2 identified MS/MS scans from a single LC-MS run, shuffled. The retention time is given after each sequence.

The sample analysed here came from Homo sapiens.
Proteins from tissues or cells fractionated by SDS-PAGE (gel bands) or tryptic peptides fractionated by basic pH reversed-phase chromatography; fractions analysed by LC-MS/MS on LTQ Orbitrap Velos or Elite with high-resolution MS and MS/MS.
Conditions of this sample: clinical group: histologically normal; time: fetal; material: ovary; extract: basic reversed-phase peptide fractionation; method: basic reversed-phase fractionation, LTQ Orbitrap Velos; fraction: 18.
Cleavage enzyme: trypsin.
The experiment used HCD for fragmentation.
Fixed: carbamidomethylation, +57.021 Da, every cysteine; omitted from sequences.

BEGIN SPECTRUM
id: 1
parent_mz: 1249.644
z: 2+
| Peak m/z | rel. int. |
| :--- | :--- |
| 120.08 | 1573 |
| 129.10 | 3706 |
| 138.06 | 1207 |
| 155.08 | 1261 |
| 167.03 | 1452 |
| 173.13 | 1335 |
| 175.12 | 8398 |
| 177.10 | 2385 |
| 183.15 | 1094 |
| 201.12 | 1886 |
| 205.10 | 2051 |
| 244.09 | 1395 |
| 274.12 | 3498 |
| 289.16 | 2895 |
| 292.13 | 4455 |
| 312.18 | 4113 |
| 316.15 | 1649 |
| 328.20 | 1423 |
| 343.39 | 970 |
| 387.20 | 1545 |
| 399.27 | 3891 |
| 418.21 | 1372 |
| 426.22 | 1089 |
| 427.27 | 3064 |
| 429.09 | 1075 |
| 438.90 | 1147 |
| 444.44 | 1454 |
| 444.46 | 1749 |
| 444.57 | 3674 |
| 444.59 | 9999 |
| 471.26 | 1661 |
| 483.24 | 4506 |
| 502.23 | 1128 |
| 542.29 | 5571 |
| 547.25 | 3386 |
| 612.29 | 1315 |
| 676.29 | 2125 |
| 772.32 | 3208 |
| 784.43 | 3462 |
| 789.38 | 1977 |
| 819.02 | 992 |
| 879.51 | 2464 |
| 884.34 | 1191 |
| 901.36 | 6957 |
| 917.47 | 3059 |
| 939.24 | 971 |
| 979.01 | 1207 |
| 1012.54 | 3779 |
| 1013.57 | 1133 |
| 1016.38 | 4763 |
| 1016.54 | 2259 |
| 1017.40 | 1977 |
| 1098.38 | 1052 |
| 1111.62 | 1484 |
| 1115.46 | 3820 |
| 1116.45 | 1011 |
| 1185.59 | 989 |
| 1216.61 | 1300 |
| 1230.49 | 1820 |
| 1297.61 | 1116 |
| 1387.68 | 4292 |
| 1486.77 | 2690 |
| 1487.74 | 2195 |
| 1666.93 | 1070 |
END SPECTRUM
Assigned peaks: y1 at 175.12; y2 at 289.16; b4 at 328.20; a5 at 399.27; y3 at 418.21; b5 at 427.27; b6 at 542.29; y4 at 547.25; y5 at 676.29; b9 at 784.43; y6 at 789.38; b10-H2O at 879.51; y7 at 917.47; y18 2+ at 979.01; b11 at 1012.54; y8 at 1016.54; b12 at 1111.62; y10 at 1216.61; y12 at 1387.68; y13 at 1486.77
Rank 1: KGAAVDGGKLDVGNAEVKLEEENR (99%)
RT (min): 14.5

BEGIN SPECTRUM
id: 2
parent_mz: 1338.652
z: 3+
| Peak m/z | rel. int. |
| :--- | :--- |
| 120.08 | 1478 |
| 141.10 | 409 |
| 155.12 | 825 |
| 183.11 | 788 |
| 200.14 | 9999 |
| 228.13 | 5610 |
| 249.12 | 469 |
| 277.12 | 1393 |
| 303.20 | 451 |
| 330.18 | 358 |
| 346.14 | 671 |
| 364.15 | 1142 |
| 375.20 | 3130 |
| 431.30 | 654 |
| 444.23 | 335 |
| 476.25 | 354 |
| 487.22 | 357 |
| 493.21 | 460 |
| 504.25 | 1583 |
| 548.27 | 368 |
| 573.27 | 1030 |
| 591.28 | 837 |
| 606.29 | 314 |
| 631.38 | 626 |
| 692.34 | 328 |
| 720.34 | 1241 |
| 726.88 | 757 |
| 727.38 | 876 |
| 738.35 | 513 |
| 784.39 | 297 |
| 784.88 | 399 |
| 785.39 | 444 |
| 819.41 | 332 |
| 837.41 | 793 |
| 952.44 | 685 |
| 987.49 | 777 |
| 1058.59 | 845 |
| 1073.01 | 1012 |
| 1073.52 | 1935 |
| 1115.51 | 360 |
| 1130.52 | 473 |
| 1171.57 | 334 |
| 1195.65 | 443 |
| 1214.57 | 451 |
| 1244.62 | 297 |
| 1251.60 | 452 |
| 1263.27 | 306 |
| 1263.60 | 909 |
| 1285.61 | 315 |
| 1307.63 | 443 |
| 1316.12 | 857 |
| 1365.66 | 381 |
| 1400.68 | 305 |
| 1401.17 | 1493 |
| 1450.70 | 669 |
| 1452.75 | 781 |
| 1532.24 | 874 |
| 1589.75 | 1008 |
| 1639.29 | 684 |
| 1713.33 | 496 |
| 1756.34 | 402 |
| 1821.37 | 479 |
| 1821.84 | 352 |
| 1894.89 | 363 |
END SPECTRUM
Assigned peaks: F immonium at 120.08; a2 at 200.14; b2 at 228.13; internal FE-CO at 249.12; internal FE at 277.12; y3 at 303.20; internal FES-H2O at 346.14; internal FES at 364.15; b3 at 375.20; y4 at 431.30; a4 at 476.25; b4-NH3 at 487.22; b4 at 504.25; b5-H2O at 573.27; b5 at 591.28; y6 at 631.38; b6-H2O at 720.34; y14 2+ at 726.88; y14 2+ 13C at 727.38; b6 at 738.35; y15 2+ at 784.39; y15 2+ 13C at 784.88; y15 2+ 13C2 at 785.39; b7-H2O at 819.41; b7 at 837.41; b8 at 952.44; y10 at 1058.59; y20 2+ at 1073.01; y20 2+ 13C at 1073.52; b9 at 1115.51; y21 2+ at 1130.52; y11 at 1195.65; b10 at 1214.57; b11 at 1285.61; y26 2+ at 1400.68; y14 at 1452.75
Rank 1: NIFESFVDYVAVEQLDGDNKYDAGEHGLQEAEKGVK (99%)
RT (min): 36.7